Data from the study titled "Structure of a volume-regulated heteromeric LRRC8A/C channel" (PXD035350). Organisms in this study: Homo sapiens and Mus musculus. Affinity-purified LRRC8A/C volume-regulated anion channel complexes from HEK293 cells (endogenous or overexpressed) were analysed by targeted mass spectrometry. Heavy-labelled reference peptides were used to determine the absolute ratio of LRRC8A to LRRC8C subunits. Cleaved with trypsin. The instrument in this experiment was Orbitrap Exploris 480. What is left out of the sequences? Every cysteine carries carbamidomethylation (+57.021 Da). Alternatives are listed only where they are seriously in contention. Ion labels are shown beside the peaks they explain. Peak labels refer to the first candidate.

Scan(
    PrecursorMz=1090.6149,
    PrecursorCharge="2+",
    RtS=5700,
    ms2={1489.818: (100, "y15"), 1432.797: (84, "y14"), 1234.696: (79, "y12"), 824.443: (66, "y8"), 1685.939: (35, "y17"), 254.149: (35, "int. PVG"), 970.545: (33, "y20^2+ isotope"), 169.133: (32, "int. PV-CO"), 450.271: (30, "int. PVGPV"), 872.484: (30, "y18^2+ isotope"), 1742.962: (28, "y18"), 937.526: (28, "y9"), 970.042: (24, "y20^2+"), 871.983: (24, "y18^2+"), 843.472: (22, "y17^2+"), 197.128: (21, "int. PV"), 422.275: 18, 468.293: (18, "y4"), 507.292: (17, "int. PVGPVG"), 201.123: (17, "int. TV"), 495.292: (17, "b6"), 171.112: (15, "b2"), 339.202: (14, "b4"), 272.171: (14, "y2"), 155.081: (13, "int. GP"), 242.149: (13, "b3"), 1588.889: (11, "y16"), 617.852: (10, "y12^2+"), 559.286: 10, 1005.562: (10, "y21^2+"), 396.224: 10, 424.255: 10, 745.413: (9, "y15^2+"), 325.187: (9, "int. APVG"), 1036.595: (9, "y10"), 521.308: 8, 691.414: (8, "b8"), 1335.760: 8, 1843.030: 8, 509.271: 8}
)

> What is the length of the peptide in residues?
23 amino acid residues.

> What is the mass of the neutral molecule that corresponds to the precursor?
M = (m/z − 1.00728) × 2 = 2179.215 Da.

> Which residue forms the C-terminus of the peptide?
Arginine (R)

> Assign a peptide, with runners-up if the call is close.
VAAPVGPVGPTPTVLPMGAPVPR (0.99)

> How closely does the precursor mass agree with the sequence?
From the calculated m/z, 1090.6166, an error of -1.6 ppm follows.

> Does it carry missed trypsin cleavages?
No, none.

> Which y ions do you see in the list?
y2, y4, y8, y9, y10, y12, y14, y15, y16, y17, y18, y20 and y21.

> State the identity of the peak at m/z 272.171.
The ion at m/z 272.171 is y2, corresponding to the last 2 residues (PR), charge 1+.